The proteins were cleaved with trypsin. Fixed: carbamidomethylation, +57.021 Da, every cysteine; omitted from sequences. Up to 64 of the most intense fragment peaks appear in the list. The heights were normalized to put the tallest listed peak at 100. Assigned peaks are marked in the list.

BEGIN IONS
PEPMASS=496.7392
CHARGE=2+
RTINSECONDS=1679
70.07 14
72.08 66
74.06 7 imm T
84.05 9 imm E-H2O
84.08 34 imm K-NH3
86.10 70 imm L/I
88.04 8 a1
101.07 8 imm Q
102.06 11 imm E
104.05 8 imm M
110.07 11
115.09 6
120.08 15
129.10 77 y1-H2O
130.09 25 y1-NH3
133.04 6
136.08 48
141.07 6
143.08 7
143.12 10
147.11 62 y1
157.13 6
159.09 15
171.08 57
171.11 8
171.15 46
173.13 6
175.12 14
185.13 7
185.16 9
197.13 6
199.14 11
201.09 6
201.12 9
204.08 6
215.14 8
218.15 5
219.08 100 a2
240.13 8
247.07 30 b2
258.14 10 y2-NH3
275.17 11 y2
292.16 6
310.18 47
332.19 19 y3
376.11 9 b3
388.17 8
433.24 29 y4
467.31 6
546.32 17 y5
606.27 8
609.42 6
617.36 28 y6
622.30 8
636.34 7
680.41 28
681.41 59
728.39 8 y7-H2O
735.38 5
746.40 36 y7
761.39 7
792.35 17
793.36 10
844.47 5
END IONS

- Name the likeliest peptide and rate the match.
  #1 DMEAITGQK	almost certain, 99%

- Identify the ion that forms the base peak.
  m/z 219.08 is labelled a2, which refers to the first 2 residues (DM), charge 1+, minus CO.